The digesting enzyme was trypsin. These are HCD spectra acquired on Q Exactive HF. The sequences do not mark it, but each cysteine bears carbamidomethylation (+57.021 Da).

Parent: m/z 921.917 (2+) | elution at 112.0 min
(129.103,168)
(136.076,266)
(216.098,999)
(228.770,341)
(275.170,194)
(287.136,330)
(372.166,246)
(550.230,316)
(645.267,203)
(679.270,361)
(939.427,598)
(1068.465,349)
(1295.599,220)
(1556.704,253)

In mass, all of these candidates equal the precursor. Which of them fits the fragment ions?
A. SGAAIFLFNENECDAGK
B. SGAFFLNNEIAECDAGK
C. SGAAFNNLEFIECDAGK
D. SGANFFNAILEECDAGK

C, namely SGAAFNNLEFIECDAGK. b and y ions matched: 6 for A, 4 for B, 9 for C and 4 for D.

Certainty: 0.99
Identified fragments: 275.17 (y3), 550.23 (y5), 679.27 (y6), 939.43 (y8), 1068.47 (y9), 1295.60 (y11), 1556.70 (y13), 216.10 (b3), 287.14 (b4), 129.10 (y1-18), 645.27 (b7-17)